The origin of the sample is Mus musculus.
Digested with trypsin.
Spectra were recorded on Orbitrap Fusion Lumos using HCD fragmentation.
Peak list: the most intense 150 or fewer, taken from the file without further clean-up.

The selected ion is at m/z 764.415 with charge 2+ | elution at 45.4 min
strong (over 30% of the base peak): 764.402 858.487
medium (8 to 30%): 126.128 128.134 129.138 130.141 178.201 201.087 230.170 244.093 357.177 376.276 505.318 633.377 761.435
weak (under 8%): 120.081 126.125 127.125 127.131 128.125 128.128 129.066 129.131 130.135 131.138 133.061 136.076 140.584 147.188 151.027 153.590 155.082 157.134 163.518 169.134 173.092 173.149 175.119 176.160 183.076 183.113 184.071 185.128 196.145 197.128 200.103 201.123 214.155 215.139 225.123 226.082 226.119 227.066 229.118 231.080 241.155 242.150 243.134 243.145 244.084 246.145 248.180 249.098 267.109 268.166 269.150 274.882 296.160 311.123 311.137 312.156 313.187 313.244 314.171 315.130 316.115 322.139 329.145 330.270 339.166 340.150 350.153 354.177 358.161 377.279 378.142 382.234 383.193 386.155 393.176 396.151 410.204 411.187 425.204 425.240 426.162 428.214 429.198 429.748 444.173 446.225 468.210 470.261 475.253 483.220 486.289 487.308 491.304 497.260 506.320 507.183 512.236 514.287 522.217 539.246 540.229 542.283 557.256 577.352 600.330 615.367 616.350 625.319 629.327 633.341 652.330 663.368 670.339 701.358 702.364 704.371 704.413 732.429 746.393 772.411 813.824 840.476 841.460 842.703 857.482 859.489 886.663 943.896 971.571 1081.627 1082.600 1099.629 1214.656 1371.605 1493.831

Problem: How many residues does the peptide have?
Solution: Peptide length = 12 residues.

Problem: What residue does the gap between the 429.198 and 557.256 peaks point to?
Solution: It works out to 128.058, which fits glutamine (Q) (residue mass 128.059).

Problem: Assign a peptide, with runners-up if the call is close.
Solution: AELDQLPGAQEK[TMT6plex] (prob. 99%)

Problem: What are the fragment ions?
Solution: 126.13 -> tag reporter, 126.13 -> tag reporter, 127.13 -> tag reporter, 127.13 -> tag reporter, 128.13 -> tag reporter, 128.13 -> tag reporter, 128.13 -> tag reporter, 129.07 -> int GA, 129.13 -> tag reporter, 129.14 -> tag reporter, 130.14 -> tag reporter, 130.14 -> tag reporter, 131.14 -> tag reporter, 155.08 -> int PG, 173.09 -> a2, 183.08 -> b2-H2O, 200.10 -> int AQ, 201.09 -> b2, 201.12 -> int LD-CO, 214.16 -> int QL-CO, 215.14 -> int EL-CO, 225.12 -> int EL-H2O, 226.12 -> int PGA, 229.12 -> int LD, 230.17 -> whole tag, 242.15 -> int QL, 243.13 -> int EL, 244.09 -> int DQ, 268.17 -> int LPG, 296.16 -> b3-H2O, 311.14 -> int AQE-H2O, 314.17 -> b3, 329.15 -> int AQE, 340.15 -> int ELD-H2O, 354.18 -> int PGAQ, 357.18 -> int LDQ, 358.16 -> int ELD, 376.28 -> y1, 377.28 -> y1 M+1, 411.19 -> b4-H2O, 429.20 -> b4, 429.75 -> y6++, 470.26 -> int LDQL, 483.22 -> int PGAQE, 486.29 -> y7++, 487.31 -> y2-H2O, 505.32 -> y2, 506.32 -> y2 M+1, 539.25 -> b5-H2O, 540.23 -> b5-NH3, 557.26 -> b5, 615.37 -> y3-H2O, 616.35 -> y3-NH3, 633.38 -> y3, 652.33 -> b6-H2O, 670.34 -> b6, 704.41 -> y4, 761.44 -> y5, 840.48 -> y6-H2O, 841.46 -> y6-NH3, 858.49 -> y6, 859.49 -> y6 M+1, 971.57 -> y7, 1081.63 -> y8-H2O, 1082.60 -> y8-NH3, 1099.63 -> y8, 1214.66 -> y9

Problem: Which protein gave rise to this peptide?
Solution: Broad substrate specificity ATP-binding cassette transporter ABCG2 (Abcg2, Q7TMS5), residues 347 to 358.

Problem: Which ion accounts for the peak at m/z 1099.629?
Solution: The identity of the m/z 1099.629 peak is y8: the last 8 residues (QLPGAQEK), charge 1+.

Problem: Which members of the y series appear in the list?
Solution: y1, y2, y3, y4, y5, y6, y7, y8 and y9.

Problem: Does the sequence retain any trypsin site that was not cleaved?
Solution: Count: 0.